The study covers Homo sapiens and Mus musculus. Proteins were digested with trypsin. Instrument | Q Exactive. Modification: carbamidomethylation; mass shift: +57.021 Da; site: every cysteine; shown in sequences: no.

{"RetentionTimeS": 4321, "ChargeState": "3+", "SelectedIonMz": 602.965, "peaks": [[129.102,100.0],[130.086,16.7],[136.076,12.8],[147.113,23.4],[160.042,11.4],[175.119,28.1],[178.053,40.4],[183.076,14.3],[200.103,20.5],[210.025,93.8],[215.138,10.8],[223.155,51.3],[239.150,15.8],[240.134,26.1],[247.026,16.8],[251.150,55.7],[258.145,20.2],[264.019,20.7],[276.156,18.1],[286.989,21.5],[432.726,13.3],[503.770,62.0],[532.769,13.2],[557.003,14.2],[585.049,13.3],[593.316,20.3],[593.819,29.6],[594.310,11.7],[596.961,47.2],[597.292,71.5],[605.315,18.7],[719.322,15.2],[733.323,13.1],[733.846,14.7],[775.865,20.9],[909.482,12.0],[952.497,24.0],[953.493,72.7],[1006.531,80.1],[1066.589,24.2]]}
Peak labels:
  147.11 y(1) +K
  276.16 y(2) +E
  605.32 y(5) +SLE
  432.73 y(7)(2+) +MK
  532.77 y(9)(2+) +AE
  719.32 y(12)(2+) +EED
  775.87 y(13)(2+) +L
  129.10 y(1)-18
  130.09 y(1)-17
  258.15 y(2)-18
  239.15 b(2)-18
  240.13 b(2)-17
  596.96 precursor-18(3+)
  597.29 precursor-17(3+)
Proposed sequence: QKLEEDAEMKSLEEK (confident)
Modifications: none
Share of listed intensity explained: 35%
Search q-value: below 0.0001
Protein match: Lupus La protein (SSB, P05455)
Residues: 215-229
Taxon: Homo sapiens
Neutral mass: 1805.873 Da
Residues the ladder does not order: Q1-K2, E4-D6, A7-E8, M9-K10, S11-E13